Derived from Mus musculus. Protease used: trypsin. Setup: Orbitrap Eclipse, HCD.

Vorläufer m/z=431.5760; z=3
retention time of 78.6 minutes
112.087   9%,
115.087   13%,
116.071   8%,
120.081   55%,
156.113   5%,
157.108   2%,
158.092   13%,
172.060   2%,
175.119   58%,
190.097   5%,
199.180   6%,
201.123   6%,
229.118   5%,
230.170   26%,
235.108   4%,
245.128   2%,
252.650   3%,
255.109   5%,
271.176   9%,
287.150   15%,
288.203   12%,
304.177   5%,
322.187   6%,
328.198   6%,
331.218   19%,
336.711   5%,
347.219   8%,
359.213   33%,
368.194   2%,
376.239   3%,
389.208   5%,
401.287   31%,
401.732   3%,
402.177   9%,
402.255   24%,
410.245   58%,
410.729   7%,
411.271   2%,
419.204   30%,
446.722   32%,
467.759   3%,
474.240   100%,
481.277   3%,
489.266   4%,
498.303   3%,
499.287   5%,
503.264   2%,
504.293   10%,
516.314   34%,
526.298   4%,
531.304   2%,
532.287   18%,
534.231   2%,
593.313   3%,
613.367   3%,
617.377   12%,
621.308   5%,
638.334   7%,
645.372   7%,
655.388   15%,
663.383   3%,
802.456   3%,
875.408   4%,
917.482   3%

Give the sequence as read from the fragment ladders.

Precursor neutral mass is 1291.706 Da (m/z 431.5760, charge state 3+).

y ladder as read from the C-terminus, with water plus a proton (19.018) as the base:
y1 175.119: +156.101 = R
y2 288.203: +113.084 = L/I
y3 401.287: +113.084 = L/I
y4 516.314: +115.027 = D
From the last y ion to the intact peptide (MH+): 776.40 = a gap, not read here

b-ion series, N-terminus onward, starting at 1.007 (a proton):
b1 359.213: +358.206 = E with the terminal +229.16
b2 474.240: +115.027 = D
b3 621.308: +147.068 = F

Between the cleavages of b 621.308 and y 516.314, by the precursor mass: 156.10 = R

Result: (tmt)-EDFRDLIR, 1291.709 Da (calculated). The mass differences alone cannot distinguish L from I.

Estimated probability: 99%
Peak labels: 175.119 [y1 +R], 288.203 [y2 +I], 401.287 [y3 +L], 516.314 [y4 +D], 336.711 [y5++ +R], 410.245 [y6++ +F], 467.759 [y7++ +D], 359.213 [b1 +(tmt)-E], 474.240 [b2 +D], 621.308 [b3 +F], 389.208 [b4++ +R], 446.722 [b5++ +D], 503.264 [b6++ +L], 157.108 [y1-H2O], 158.092 [y1-NH3], 271.176 [y2-NH3], 498.303 [y4-H2O], 499.287 [y4-NH3], 655.388 [y5-NH3], 328.198 [y5-NH3++], 802.456 [y6-NH3], 401.732 [y6-NH3++], 917.482 [y7-NH3], 875.408 [b5-NH3], 331.218 [a1], 593.313 [a3], 201.123 [internal DL-CO], 229.118 [internal DL], 304.177 [internal FR], 419.204 [internal DFR], 532.287 [internal FRDL], 534.231 [internal DFRD], 112.087 [Imm-R-NH3], 120.081 [Imm-F], 230.170 [cleaved tag]